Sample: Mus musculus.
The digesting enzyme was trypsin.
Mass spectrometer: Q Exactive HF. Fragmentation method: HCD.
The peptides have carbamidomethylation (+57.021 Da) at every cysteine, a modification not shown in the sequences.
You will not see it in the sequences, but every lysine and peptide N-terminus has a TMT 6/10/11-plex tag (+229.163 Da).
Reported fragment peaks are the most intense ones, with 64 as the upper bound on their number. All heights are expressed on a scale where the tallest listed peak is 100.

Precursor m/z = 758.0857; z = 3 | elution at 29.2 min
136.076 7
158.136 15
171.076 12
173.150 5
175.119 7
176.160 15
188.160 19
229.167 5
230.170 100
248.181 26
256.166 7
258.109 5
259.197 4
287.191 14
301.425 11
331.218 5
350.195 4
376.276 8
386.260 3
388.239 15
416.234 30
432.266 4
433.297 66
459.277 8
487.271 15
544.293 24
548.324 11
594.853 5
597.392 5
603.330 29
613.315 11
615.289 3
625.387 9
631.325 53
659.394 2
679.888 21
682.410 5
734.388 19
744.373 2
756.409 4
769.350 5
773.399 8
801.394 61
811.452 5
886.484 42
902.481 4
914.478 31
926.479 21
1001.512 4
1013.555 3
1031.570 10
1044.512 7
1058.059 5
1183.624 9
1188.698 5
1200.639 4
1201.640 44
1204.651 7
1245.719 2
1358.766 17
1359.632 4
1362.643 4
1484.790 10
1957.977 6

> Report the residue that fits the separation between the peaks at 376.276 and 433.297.
The residue mass of glycine (G) is 57.021, which matches the gap of 57.021.

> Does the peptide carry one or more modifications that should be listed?
Yes, namely oxidation on P6 and oxidation on P9.

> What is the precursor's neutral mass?
2271.235 Da, from (m/z − 1.00728) × 3.

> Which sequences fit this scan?
GEAGSP(ox)GIP(ox)GPKGEDGK 90%

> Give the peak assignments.
171.076 [internal P(ox)G], 230.170 [cleaved tag], 258.109 [internal EAG], 259.197 [a1], 287.191 [b1], 376.276 [y1], 388.239 [a2], 416.234 [b2], 433.297 [y2], 459.277 [a3], 487.271 [b3], 544.293 [b4], 548.324 [y3], 594.853 [y7++], 603.330 [a5], 613.315 [b5-H2O], 625.387 [internal P(ox)GPK], 631.325 [b5], 679.888 [y9++], 682.410 [internal P(ox)GPKG], 734.388 [y5], 744.373 [b6], 756.409 [internal PKGED], 773.399 [a7], 801.394 [b7], 811.452 [internal P(ox)GPKGE], 886.484 [a8], 914.478 [b8], 1188.698 [y7], 1245.719 [y8], 1358.766 [y9]

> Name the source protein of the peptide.
Collagen alpha-1(III) chain (Col3a1, P08121), residues 449 to 465.